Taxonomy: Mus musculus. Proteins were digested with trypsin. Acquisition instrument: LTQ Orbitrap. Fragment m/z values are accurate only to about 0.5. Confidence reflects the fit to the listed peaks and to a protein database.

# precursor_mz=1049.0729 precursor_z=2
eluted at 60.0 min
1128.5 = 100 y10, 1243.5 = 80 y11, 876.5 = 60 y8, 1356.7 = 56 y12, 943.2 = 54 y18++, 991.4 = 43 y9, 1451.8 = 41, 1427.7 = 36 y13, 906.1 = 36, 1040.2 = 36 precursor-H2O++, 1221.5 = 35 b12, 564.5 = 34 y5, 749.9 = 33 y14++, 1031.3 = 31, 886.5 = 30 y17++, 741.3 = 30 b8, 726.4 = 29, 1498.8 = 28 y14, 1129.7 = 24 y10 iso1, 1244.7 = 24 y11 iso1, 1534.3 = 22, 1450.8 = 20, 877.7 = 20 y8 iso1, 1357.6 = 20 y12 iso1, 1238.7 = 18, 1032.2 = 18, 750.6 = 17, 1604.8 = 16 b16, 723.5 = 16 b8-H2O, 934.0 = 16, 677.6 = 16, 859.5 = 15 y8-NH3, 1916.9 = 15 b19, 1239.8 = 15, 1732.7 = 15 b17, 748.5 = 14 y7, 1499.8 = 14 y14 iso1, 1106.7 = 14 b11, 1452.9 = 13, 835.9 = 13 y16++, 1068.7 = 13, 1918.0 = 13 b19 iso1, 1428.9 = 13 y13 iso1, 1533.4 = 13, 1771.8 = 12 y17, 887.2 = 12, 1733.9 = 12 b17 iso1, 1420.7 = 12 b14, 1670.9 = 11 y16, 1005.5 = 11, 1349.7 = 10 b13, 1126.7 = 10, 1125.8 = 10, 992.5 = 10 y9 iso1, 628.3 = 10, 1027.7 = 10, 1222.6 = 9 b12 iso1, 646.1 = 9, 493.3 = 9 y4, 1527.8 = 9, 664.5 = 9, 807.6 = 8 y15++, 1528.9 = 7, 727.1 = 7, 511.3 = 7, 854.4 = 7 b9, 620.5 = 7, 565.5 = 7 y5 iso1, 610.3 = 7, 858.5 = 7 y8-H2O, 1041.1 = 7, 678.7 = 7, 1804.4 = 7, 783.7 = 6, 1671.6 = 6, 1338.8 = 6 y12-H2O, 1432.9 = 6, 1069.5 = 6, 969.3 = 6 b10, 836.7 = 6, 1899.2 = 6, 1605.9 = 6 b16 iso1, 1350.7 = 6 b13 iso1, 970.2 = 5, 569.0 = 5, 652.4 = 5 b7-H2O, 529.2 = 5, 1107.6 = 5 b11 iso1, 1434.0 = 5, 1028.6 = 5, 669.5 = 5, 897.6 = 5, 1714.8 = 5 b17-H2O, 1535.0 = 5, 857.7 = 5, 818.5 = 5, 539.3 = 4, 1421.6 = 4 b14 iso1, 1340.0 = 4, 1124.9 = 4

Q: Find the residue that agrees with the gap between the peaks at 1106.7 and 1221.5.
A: Measured gap 114.8 versus residue mass 115.0: a match to aspartate (D).

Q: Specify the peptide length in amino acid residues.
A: It has 20 residues.

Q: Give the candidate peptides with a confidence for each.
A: IVITGDAALDHDQALAQAIR[Label:13C(6)]
Certainty: 0.99
Next best: -

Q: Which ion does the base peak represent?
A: That peak, m/z 1128.5, is y10: the last 10 residues (HDQALAQAIR), charge 1+.

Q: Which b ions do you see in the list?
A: b8, b9, b10, b11, b12, b13, b14, b16, b17 and b19.